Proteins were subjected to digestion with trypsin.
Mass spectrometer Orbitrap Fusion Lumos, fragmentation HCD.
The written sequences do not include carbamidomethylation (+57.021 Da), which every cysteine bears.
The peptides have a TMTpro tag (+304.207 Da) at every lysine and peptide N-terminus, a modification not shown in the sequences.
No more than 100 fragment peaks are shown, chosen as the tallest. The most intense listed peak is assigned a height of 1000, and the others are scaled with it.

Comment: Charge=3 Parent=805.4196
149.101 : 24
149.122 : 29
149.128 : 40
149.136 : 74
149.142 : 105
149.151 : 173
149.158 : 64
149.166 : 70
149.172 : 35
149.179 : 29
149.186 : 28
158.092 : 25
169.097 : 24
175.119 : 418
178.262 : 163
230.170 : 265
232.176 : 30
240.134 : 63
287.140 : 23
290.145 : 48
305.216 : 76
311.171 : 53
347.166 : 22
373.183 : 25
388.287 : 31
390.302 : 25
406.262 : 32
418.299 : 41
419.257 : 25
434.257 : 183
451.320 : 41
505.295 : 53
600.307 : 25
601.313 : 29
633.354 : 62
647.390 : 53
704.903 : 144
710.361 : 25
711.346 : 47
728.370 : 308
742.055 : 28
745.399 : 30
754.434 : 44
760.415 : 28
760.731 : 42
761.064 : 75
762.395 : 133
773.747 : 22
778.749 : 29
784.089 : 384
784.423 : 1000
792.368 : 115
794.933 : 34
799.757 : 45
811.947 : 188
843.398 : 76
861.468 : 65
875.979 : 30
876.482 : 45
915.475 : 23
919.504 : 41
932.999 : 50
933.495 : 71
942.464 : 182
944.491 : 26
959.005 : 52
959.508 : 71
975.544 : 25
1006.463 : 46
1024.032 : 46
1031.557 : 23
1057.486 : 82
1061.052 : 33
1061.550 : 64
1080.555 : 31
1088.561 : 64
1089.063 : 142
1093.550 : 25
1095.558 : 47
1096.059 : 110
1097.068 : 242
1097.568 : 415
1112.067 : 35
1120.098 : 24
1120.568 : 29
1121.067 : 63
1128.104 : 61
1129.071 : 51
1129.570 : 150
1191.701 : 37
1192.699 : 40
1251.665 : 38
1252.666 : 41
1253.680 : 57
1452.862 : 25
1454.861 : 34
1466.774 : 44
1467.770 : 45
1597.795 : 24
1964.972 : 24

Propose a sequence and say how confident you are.
#1 EAQEVKDVDQNLM[+15.9949]DR (confidence 0.99)

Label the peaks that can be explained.
* 175.12 = y1
* 290.15 = y2
* 792.37 = y6
* 1006.46 = y8
* 434.26 = b1
* 505.30 = b2
* 633.35 = b3
* 762.40 = b4
* 861.47 = b5
* 647.39 = b6(2+)
* 704.90 = b7(2+)
* 754.43 = b8(2+)
* 811.95 = b9(2+)
* 875.98 = b10(2+)
* 933.00 = b11(2+)
* 1120.57 = b14(2+)
* 158.09 = y1-NH3
* 373.18 = y3-CH4SO
* 600.31 = y5-CH4SO
* 728.37 = y6-CH4SO
* 843.40 = y7-CH4SO
* 942.46 = y8-CH4SO
* 1057.49 = y9-CH4SO
* 1112.07 = b14-NH3(2+)
* 406.26 = a1
* 784.09 = precursor-CH4SO(3+)
* 305.22 = cleaved tag
* 784.42 = precursor-CH4SO(3+) isotope
* 876.48 = b10(2+) isotope
* 933.50 = b11(2+) isotope
* 1121.07 = b14(2+) isotope

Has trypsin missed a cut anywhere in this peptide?
Cleavage was missed after K6, for a total of 1.

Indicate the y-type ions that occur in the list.
y1, y2, y6 and y8.

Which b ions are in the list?
b1, b2, b3, b4, b5, b6, b7, b8, b9, b10, b11 and b14.